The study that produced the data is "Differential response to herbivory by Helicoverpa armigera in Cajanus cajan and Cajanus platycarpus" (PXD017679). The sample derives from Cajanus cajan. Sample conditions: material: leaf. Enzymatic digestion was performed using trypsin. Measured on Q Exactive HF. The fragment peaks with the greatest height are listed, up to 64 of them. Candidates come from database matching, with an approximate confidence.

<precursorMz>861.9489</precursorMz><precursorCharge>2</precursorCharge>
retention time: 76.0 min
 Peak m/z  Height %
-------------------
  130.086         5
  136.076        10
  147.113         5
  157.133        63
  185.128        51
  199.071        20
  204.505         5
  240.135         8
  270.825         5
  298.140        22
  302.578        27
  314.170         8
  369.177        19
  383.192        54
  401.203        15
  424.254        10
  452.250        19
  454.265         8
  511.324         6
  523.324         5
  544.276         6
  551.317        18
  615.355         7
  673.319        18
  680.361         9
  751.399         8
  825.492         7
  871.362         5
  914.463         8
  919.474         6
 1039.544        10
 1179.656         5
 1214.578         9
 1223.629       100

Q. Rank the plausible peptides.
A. AIESVPSGPIVEAYYK - confident, 99%

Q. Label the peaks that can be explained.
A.
130.086	y1-NH3
136.076	immonium Y
147.113	y1
157.133	a2
185.128	b2
314.170	b3
383.192	b4-H2O
401.203	b4
452.250	int PSGPI
544.276	y4
551.317	int PSGPIV
673.319	y5
1039.544	y9
1223.629	y11

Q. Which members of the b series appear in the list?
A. b2, b3 and b4.

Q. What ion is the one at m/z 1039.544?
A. m/z 1039.544 is labelled y9, which refers to the last 9 residues (GPIVEAYYK), charge 1+.

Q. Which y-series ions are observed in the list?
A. y1, y4, y5, y9 and y11.